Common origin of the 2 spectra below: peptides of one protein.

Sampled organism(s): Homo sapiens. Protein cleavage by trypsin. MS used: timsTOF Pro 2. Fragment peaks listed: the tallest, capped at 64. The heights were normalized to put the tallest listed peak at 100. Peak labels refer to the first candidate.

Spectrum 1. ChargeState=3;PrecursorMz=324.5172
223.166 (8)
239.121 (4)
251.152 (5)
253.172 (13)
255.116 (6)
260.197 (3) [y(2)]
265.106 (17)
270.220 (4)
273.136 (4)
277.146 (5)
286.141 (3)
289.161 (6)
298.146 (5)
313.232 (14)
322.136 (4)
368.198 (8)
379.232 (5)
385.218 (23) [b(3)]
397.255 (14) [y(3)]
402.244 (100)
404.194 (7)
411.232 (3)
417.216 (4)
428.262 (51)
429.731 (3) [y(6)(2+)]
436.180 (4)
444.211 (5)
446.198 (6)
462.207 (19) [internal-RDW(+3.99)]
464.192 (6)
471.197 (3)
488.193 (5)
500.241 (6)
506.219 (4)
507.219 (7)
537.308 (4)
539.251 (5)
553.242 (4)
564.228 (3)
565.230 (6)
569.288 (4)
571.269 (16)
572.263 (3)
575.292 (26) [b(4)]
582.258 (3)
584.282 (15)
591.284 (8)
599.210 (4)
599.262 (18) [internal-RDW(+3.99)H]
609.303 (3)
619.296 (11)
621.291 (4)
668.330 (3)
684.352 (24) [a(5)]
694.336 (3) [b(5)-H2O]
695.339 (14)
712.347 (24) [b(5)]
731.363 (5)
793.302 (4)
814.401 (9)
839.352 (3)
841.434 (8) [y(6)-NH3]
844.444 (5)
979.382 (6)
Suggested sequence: IRDW(+3.99)HLK 90%

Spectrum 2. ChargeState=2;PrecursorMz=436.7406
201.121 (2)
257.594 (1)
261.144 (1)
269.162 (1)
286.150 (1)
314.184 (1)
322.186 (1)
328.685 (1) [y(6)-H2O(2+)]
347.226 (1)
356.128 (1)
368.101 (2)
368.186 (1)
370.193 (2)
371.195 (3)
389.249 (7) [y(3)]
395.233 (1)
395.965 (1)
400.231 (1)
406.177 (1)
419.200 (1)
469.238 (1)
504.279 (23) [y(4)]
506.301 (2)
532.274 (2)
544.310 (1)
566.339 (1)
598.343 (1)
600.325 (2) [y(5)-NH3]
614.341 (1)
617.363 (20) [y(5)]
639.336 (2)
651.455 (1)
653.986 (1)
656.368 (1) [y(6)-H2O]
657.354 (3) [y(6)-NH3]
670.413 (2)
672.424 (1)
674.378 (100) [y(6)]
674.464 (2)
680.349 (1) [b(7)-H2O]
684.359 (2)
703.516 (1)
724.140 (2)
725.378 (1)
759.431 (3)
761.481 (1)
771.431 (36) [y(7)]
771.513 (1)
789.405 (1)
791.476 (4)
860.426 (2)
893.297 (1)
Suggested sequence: TPGIDLTR 99%

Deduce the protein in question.
Keratin, type I cytoskeletal 13 (KRT13, P13646).

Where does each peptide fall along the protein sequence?
IRDWHLK (136-142), TPGIDLTR (265-272).

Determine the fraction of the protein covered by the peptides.
The protein has 458 residues and they cover 15 of them (3%).